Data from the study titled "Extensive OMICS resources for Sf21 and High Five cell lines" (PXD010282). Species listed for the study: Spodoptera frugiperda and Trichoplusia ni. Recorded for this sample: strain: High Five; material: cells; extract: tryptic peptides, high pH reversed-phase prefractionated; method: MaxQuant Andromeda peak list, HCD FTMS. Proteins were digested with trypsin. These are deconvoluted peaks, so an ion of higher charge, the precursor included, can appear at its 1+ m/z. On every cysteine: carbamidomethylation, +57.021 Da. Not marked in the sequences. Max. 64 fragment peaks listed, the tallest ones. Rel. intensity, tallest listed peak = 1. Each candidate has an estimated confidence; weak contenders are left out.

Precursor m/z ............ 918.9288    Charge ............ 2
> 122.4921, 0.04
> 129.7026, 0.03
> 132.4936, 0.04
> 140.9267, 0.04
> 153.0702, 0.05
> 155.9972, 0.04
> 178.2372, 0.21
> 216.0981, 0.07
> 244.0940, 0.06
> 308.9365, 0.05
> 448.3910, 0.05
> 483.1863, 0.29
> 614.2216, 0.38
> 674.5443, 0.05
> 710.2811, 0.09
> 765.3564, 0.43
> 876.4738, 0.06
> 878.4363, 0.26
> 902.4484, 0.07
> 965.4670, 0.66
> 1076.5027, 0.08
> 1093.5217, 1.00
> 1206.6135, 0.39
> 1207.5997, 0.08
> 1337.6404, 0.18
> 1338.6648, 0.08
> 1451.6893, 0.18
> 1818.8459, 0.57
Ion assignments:
  216.10 internal QS
  244.09 internal EN
  483.19 b5-NH3
  614.22 b6-NH3
  765.36 y7
  878.44 y8
  965.47 y9
  1076.50 y10-NH3
  1093.52 y10
  1206.61 y11
  1337.64 y12
  1451.69 y13
Suggested sequence: QGAENMIQSISSSNQSR
Estimated confidence: 0.90
Modifications: none
Molecular formula: C71H121N25O30S
Mass error: -0.1 ppm
Intensity explained: 72%
Bonds covered: 7 of 16